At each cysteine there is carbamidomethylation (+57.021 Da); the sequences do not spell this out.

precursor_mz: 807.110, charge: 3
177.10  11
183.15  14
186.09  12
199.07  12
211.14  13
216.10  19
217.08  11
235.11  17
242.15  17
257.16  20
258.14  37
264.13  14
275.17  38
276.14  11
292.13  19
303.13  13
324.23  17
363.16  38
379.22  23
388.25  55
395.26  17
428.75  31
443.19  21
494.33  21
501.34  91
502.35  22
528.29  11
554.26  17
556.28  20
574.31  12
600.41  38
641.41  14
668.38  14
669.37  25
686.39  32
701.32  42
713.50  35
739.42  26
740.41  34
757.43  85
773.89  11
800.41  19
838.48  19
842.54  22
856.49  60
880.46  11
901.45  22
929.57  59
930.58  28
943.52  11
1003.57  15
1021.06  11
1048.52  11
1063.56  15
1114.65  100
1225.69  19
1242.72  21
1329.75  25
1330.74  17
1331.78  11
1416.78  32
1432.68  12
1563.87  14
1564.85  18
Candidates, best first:
1. QYAPLLAVFSSQGQSELVLLQK	99%
Chemical formula: C111H179N27O33
Calculated mass: 2418.3159 Da
Bond coverage: 16 of 21
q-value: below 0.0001
Residues whose order the peaks leave open: Q1-Y2, P4-L6, G13-Q14, Q21-K22
Annotation:
275.17	y2
388.25	y3
501.34	y4
600.41	y5
713.50	y6
842.54	y7
929.57	y8
1114.65	y10
1242.72	y11
1329.75	y12
1416.78	y13
1563.87	y14
292.13	b2
363.16	b3
686.39	b6
757.43	b7
856.49	b8
1003.57	b9
257.16	y2-H2O
258.14	y2-NH3
1225.69	y11-NH3
773.89	y14-NH3++
443.19	b4-NH3
556.28	b5-NH3
668.38	b6-H2O
669.37	b6-NH3
739.42	b7-H2O
740.41	b7-NH3
838.48	b8-H2O
264.13	a2
183.15	internal-PL-CO
186.09	internal-QG
199.07	internal-SE-H2O
211.14	internal-PL
216.10	internal-SQ
217.08	internal-SE
235.11	internal-YA
242.15	internal-LQ
303.13	internal-SSQ
324.23	internal-PLL
395.26	internal-APLL
494.33	internal-PLLAV
641.41	internal-PLLAVF

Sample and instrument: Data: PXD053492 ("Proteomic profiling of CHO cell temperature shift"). organism=Cricetulus griseus. The peptides result from digestion with trypsin. Spectra were recorded on Orbitrap Eclipse using HCD fragmentation.